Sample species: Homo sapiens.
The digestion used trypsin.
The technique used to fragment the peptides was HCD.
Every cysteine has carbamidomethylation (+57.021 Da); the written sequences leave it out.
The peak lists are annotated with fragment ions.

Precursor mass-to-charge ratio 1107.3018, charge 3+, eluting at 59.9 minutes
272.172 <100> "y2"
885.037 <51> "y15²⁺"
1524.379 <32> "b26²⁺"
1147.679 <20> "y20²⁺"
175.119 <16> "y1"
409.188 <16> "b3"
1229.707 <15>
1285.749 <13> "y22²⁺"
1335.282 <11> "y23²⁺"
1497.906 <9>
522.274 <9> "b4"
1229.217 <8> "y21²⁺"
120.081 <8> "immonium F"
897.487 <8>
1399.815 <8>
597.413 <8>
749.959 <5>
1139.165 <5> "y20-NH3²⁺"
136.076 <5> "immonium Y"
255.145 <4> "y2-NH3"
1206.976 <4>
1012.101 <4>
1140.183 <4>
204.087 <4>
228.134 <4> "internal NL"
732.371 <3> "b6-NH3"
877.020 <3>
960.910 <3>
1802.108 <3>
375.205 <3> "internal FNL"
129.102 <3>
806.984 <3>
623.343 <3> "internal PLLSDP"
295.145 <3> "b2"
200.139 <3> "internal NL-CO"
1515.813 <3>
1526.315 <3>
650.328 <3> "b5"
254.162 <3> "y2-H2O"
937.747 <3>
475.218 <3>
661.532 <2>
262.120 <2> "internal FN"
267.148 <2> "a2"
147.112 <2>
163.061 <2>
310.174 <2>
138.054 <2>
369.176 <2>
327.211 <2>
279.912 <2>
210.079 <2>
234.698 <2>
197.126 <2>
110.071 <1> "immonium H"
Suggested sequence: FFNLQVLYPLLSDPALNLRIVHLVRDPR isolated at M+1 (0.90)
Modified residues: none | Molecular formula: C156H248N42O38 | Calculated monoisotopic mass: 3317.8765 Da | Cleavages seen: 10 of 27 | Precursor neutral mass: 3318.884 Da (M+1 peak) | Order not shown by the fragments: P9-D13, P14-D26